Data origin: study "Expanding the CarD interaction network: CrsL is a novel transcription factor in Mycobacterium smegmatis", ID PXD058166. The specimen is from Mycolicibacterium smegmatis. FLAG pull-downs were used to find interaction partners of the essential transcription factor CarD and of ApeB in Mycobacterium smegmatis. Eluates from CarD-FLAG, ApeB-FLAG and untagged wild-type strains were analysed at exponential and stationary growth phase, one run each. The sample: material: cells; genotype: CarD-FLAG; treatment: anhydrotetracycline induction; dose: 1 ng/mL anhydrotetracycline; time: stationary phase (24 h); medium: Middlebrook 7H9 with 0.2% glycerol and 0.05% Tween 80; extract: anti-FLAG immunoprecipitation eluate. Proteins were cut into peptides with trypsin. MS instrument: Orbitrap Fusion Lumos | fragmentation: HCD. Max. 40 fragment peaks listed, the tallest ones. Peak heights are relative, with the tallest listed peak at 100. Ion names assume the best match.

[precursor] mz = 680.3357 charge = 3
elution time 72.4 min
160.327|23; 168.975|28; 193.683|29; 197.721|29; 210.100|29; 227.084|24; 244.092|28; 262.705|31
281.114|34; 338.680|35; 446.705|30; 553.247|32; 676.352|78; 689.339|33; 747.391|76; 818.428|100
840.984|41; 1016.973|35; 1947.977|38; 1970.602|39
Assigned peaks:
y5+: 676.352
y5++: 338.680
y6+ +A: 747.391
y7+ +A: 818.428
b2+ +NE: 244.092
Putative IDs:
#1 NEVSDTFVETVAAPWFAR (weak)